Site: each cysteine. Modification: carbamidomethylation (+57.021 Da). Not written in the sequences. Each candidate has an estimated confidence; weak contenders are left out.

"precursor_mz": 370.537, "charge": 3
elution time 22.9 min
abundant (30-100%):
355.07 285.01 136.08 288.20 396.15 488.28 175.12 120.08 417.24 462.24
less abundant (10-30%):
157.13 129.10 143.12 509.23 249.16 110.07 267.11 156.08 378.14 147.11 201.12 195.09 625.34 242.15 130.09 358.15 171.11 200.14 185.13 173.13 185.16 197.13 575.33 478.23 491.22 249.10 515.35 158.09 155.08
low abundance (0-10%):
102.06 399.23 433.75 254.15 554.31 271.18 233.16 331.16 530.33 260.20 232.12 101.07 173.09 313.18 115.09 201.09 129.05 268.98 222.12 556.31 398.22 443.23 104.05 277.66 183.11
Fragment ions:
y1 175.12
y2 288.20
y3 417.24
y4 488.28
b2 267.11
b3 396.15
b4 509.23
y1-NH3 158.09
y2-NH3 271.18
y3-H2O 399.23
b2-H2O 249.10
b3-H2O 378.14
b4-H2O 491.22
a1 102.06
imm(H) 110.07
Sequences that fit:
- EHEILAEIR 99%
Modified residues: none; Molecular formula: C48H80N14O16; Theoretical neutral mass: 1108.5877 Da; Intensity explained: 32%; Cleavages seen: 7 of 8; Neutral mass: 1108.589 Da; Residues the ladder does not order: E1-H2

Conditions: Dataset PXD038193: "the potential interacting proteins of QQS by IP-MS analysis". The sample comes from Arabidopsis thaliana. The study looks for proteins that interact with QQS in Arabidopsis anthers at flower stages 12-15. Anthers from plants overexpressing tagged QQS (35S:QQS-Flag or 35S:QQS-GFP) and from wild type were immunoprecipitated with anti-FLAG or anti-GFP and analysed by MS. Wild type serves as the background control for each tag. Recorded for this sample: material: anthers; time: flower stage 12-15; genotype: QQS overexpression (35S:QQS-Flag); extract: anti-FLAG immunoprecipitation. Enzyme used for proteolysis: trypsin. The mass spectrometer used was LTQ, with HCD as the fragmentation method.